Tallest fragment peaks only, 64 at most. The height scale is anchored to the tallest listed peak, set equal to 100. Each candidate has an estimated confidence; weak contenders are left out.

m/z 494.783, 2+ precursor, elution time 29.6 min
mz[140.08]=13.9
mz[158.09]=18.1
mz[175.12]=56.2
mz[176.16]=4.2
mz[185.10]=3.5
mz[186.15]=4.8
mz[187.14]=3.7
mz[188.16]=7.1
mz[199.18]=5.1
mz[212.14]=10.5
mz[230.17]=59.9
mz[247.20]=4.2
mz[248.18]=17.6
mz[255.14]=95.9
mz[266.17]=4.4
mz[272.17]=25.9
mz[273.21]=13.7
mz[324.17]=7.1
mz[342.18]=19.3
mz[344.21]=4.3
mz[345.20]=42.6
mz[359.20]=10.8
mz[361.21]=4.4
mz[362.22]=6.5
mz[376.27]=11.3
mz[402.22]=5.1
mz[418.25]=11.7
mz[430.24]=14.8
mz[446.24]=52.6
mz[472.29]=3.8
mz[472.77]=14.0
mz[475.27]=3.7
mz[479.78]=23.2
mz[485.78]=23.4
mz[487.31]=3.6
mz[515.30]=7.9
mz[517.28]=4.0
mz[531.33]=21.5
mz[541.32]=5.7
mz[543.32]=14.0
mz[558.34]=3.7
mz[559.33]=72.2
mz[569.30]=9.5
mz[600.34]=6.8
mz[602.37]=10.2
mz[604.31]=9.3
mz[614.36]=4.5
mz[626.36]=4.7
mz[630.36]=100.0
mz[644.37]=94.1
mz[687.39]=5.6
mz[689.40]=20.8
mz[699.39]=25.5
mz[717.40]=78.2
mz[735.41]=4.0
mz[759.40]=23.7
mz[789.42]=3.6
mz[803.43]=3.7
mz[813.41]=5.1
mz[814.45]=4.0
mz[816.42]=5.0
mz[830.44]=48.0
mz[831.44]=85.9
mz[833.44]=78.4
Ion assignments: y1-NH3 = 158.09; y1 = 175.12; whole tag = 230.17; y2-NH3 = 255.14; y2 = 272.17; y3-NH3 = 342.18; b1 = 345.20; y3 = 359.20; a2 = 418.25; y4 = 430.24; b2 = 446.24; precursor-H2O(2+) = 485.78; a3 = 531.33; b3-H2O = 541.32; y5 = 543.32; b3 = 559.33; a4 = 602.37; y6-H2O = 626.36; b4 = 630.36; y6 = 644.37; a5 = 689.40; b5-H2O = 699.39; b5 = 717.40; b6 = 814.45
Putative peptide: [+229.1629]-DTIASPR
Confidence in the match: 0.99
Other candidates: -
Modified residues: a TMT 6/10/11-plex tag on the N-terminus; Chemical formula: C39[13C]4H74N11[15N]O14; Calculated monoisotopic mass: 987.5552 Da; Explained intensity: 64%; Bond coverage: 6 of 6; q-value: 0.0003

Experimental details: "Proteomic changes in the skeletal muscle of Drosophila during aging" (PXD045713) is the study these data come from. Taxonomy: Drosophila melanogaster. Sample details: run type: fraction series; strain: w1118; material: thorax (skeletal muscle), male; mixed conditions: age 1 week and 8 weeks; fraction: 4. The protease here was trypsin. Spectra were acquired by HCD fragmentation; the instrument was Orbitrap Fusion.